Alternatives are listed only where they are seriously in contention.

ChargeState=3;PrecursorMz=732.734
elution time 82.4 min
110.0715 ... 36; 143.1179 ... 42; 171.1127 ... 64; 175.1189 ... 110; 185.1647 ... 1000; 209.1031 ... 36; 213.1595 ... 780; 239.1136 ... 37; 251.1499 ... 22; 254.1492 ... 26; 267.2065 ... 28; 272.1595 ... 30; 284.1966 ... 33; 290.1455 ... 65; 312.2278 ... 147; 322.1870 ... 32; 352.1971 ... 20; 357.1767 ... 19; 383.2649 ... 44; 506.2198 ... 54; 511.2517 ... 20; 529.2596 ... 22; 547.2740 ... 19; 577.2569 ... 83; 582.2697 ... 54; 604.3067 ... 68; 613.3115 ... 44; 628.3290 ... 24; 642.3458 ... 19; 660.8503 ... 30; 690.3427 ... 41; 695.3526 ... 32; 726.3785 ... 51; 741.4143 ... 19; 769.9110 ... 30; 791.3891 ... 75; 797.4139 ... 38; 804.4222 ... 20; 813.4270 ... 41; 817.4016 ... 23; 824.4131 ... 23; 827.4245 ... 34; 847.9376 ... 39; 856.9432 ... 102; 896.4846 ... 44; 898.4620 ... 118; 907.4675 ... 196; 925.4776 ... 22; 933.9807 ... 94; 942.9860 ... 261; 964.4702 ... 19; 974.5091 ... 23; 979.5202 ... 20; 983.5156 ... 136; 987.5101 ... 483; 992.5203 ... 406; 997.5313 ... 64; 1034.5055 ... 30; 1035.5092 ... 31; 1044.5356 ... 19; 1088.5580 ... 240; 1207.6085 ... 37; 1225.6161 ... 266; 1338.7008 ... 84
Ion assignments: H immonium = 110.07, internal VA-CO = 143.12, internal VA = 171.11, y1+ = 175.12, a2+ = 185.16, b2+ = 213.16, internal HT = 239.11, internal LH = 251.15, internal VAT-H2O = 254.15, internal VAT = 272.16, internal IVA = 284.20, y2+ = 290.15, b3+ = 312.23, internal LHT = 352.20, b4+ = 383.26, y4+ = 506.22, y5+ = 577.26, y11-H2O++ = 604.31, y11++ = 613.31, y12-H2O++ = 660.85, y6+ = 690.34, y14++ = 769.91, y7+ = 791.39, y15-H2O++ = 804.42, y15++ = 813.43, y16-H2O++ = 847.94, y16++ = 856.94, y17-H2O++ = 898.46, y17++ = 907.47, y18-H2O++ = 933.98, y18++ = 942.99, y19-H2O++ = 983.52, y9+ = 987.51, y19++ = 992.52, y10+ = 1088.56, y11-H2O+ = 1207.61, y11+ = 1225.62, y12+ = 1338.70
Candidate peptides:
1. VIVATSSSLLHTPVTLASEDR - almost certain, 99%
Cleavages seen: 16 of 20 | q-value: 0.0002 | From protein: 5-methyltetrahydropteroyltriglutamate--homocysteine S-methyltransferase (A0A0F7SQW7) | Residues: 327-347

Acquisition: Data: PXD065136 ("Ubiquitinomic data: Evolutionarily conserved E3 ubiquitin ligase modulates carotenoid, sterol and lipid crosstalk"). Derived from Phaffia rhodozyma. Conditions of this sample: strain: CBS 6938; material: cells; time: 12 h culture; extract: K-ε-GG ubiquitin remnant peptide enrichment. Protease: trypsin. Run on Q Exactive HF-X, fragmented with HCD.